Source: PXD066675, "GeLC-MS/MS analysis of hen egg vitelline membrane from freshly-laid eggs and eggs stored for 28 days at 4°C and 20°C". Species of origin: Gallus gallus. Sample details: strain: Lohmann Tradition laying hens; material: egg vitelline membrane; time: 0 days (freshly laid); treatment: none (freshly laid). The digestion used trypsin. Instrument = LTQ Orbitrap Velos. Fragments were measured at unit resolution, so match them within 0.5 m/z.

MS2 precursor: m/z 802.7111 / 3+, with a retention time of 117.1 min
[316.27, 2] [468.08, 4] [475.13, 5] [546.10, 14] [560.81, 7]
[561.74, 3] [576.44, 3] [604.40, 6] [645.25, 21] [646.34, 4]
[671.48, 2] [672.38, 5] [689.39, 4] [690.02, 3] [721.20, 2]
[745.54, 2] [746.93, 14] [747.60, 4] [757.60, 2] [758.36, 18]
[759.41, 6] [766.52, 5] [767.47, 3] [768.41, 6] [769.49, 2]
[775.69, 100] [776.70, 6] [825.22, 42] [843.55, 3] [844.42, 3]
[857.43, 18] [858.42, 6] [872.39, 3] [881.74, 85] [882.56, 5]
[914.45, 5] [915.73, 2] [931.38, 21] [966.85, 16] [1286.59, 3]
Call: C(+39.99)SDEAVLVGDGLSWGRFGPWSK 70%; another sequence or form 30%
Precursor neutral mass: 2405.111 Da
Peaks accounted for: 775.69 = y14^2+ | 881.74 = y16^2+ | 825.22 = y15^2+ | 931.38 = y17^2+ | 645.25 = b6 | 758.36 = b7 | 857.43 = b8 | 966.85 = y18^2+ | 746.93 = y13^2+ | 546.10 = b5 | 560.81 = y9^2+ | 858.42 = b8 iso1 | 759.41 = b7 iso1 | 604.40 = y10^2+ | 766.52 = y14-18^2+ | 914.45 = b9 | 475.13 = b4 | 646.34 = b6 iso1 | 689.39 = y12^2+ | 843.55 = b16^2+ | 1286.59 = b13